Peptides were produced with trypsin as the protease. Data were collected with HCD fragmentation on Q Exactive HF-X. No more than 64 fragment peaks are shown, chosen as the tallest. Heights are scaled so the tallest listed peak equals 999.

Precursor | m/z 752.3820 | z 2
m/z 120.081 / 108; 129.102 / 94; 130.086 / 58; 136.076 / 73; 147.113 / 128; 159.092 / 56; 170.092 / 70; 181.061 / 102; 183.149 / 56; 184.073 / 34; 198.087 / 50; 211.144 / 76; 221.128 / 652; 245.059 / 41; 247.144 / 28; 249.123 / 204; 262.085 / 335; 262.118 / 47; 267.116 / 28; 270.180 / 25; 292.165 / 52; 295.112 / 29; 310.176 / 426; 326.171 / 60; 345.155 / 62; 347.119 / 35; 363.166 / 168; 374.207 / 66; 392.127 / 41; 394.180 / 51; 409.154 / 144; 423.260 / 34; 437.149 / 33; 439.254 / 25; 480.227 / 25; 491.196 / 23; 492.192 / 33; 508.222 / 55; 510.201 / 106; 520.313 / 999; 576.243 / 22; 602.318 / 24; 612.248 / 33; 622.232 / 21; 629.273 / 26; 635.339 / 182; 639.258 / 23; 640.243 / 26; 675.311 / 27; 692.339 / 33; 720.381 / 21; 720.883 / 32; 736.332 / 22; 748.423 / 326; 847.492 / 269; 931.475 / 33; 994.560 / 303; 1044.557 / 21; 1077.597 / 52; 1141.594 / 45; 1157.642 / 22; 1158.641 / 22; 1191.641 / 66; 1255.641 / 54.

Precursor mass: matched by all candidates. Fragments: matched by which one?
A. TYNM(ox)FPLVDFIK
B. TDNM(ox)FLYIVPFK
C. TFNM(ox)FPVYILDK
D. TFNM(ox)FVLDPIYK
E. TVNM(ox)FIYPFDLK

Candidate D: TFNM(ox)FVLDPIYK. b and y ions that find a matching peak: 1 for A, 1 for B, 8 for C, 13 for D and 1 for E.

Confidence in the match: very strong
Peaks accounted for: immonium F = 120.081 | y1-H2O = 129.102 | y1-NH3 = 130.086 | immonium Y = 136.076 | y1 = 147.113 | internal PI-CO = 183.149 | internal PI = 211.144 | a2 = 221.128 | internal FV = 247.144 | b2 = 249.123 | internal NM(ox) = 262.085 | internal FN = 262.118 | internal M(ox)F-CO = 267.116 | y2-H2O = 292.165 | internal M(ox)F = 295.112 | y2 = 310.176 | internal LDP = 326.171 | b3-H2O = 345.155 | b3 = 363.166 | internal PIY = 374.207 | internal M(ox)FV = 394.180 | internal FNM(ox) = 409.154 | y3 = 423.260 | internal LDPI = 439.254 | b4-H2O = 492.192 | internal NM(ox)FV = 508.222 | b4 = 510.201 | y4 = 520.313 | y5 = 635.339 | b5-H2O = 639.258 | b5-NH3 = 640.243 | b6-CH4SO = 692.339 | precursor-CH4SO++ = 720.381 | precursor-CH4SO++ iso1 = 720.883 | y6 = 748.423 | y7 = 847.492 | y8 = 994.560 | y9-CH4SO = 1077.597 | y9 = 1141.594 | y10-CH4SO = 1191.641 | y10 = 1255.641